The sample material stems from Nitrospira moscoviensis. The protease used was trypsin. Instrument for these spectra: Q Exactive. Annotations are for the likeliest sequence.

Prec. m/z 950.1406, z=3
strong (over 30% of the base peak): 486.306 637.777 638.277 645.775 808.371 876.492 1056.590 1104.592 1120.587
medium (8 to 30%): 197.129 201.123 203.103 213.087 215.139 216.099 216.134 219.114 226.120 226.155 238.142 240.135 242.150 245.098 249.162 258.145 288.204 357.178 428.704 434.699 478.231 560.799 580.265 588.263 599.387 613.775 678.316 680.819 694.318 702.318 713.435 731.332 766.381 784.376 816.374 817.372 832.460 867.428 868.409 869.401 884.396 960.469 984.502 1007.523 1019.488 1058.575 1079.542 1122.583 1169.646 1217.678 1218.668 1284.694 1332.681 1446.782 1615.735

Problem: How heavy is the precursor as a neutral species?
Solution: Result 2847.400 Da; calc: (m/z − 1.00728) × 3.

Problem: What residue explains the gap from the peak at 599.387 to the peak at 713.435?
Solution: Difference 114.048, in line with asparagine (N) (residue mass 114.043).

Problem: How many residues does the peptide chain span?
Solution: The peptide has 23 residues.

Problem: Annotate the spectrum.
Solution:
- y2, 288.204
- y4, 486.306
- y5, 599.387
- y6, 713.435
- y7, 876.492
- y9, 1120.587
- y9^2, 560.799
- b6, 731.332
- b7^2, 434.699
- b9^2, 580.265
- b10^2, 637.777
- b11^2, 694.318
- b13, 1615.735
- b13^2, 808.371
- y9-CH4SO, 1056.590
- y11-CH4SO, 1284.694
- int. QDL, 357.178
- b10^2 13C, 638.277

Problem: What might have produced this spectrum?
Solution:
1. GRWEMAHYQDLLDIPM[+15.9949]YNIPTIR (confidence 98%)

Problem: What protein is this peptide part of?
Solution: Putative Tn7-like transposition protein C (NITMOv2_0118, A0A0K2G6J0), residues 14 to 36.

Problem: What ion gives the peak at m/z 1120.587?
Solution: The annotation at m/z 1120.587 is y9, which stands for the last 9 residues (PMYNIPTIR), charge 1+.

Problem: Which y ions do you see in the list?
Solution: y2, y4, y5, y6, y7 and y9.

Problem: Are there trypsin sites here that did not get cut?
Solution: 1 left uncut: after R2.